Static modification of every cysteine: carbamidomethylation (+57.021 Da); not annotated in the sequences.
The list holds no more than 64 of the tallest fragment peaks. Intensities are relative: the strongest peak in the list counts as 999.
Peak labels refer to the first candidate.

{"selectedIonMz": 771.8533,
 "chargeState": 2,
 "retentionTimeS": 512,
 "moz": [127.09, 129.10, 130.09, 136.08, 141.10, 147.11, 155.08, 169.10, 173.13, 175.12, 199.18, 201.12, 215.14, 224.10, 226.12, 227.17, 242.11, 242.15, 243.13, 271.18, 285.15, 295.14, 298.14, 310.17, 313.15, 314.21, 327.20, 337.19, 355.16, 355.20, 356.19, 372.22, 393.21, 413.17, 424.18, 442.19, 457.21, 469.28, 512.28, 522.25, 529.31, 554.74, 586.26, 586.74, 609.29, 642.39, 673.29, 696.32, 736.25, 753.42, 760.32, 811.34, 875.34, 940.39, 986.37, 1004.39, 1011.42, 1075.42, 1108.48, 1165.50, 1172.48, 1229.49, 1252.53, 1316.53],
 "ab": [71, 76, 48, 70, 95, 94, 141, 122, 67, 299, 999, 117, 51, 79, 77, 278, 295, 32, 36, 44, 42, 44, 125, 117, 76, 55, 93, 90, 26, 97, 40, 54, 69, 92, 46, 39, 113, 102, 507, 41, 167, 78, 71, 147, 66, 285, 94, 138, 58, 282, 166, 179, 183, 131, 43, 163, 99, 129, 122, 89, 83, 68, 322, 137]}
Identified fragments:
ion	m/z
y(1)-H2O	129.10
y(1)-NH3	130.09
immonium Y	136.08
y(1)	147.11
a(2)	199.18
internal SGP-H2O	224.10
internal GPA	226.12
b(2)	227.17
internal SGP	242.11
internal PAE	298.14
y(2)	310.17
internal SGPA	313.15
b(3)	314.21
internal GPAE	355.16
internal ISGP	355.20
y(3)-CH4SO	393.21
internal PAED	413.17
y(3)	457.21
y(4)-CH4SO	522.25
y(10)-CH4SO²⁺	554.74
y(4)	586.26
y(10)²⁺	586.74
y(5)-CH4SO	609.29
y(5)	673.29
y(6)-CH4SO	696.32
y(6)	760.32
y(7)-CH4SO	811.34
y(7)	875.34
y(8)-CH4SO	940.39
y(8)-H2O	986.37
y(8)	1004.39
y(9)-CH4SO	1011.42
y(9)	1075.42
y(10)-CH4SO	1108.48
y(11)-CH4SO	1165.50
y(10)	1172.48
y(11)	1229.49
y(12)-CH4SO	1252.53
y(12)	1316.53
Sequences that fit:
1) IISGPAEDSSEM[Oxidation]YK (confident)
Elemental formula: C65H103N15O26S
Calculated mass: 1541.6919 Da
Precursor mass error: +0.1 ppm
Explained intensity: 65%
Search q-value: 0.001
Residues whose order the peaks leave open: none

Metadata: The digestion used trypsin. Mass spectrometer Q Exactive HF, fragmentation HCD.